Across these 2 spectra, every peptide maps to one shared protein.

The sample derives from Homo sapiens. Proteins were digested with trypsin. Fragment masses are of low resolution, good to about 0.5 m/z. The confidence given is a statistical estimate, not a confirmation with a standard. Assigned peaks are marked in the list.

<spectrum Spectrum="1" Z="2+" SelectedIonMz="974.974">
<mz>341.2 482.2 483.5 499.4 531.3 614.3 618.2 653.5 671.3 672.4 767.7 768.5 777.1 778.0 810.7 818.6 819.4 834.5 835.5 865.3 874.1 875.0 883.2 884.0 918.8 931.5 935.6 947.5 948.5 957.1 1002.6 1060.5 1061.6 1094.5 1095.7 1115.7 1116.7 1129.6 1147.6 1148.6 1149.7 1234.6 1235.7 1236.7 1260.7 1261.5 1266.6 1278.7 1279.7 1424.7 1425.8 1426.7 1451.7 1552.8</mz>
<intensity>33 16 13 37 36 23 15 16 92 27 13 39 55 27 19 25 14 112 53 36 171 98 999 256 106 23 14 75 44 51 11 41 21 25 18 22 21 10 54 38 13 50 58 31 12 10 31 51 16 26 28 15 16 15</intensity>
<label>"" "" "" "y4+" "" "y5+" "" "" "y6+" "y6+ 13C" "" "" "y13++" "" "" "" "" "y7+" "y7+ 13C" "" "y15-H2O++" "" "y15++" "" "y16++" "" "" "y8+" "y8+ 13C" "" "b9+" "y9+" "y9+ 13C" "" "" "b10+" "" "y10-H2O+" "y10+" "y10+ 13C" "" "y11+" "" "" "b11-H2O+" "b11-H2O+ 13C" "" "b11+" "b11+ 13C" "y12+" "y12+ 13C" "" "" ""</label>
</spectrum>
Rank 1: IAPDQW(kyn)SSLLYGDQSHK
Chance of being right: 90%

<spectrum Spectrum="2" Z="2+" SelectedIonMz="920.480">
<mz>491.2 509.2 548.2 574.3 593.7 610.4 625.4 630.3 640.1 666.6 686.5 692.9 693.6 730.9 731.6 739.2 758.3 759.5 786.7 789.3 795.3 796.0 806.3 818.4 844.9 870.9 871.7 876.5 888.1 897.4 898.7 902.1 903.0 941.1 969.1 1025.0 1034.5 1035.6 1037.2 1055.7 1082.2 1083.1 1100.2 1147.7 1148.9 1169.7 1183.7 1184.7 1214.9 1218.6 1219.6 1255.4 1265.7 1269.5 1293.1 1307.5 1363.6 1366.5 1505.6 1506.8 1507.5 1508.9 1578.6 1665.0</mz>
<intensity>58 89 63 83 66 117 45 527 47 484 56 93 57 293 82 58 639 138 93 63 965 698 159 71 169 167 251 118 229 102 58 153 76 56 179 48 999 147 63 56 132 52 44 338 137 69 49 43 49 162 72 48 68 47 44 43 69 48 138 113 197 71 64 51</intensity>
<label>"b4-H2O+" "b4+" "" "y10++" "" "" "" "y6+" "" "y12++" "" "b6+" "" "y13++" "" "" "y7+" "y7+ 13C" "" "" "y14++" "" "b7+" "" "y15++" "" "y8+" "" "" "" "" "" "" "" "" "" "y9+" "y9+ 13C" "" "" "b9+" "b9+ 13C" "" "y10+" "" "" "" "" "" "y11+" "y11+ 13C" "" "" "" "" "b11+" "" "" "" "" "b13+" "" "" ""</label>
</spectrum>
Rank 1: C(triox)VEELALYLKPLSSAR
Chance of being right: 90%

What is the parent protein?
Roquin-1 (RC3H1, Q5TC82).

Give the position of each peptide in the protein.
CVEELALYLKPLSSAR (102-117), IAPDQWSSLLYGDQSHK (298-314).

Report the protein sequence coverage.
The peptides cover 33 of the 1133 residues, i.e. 3%.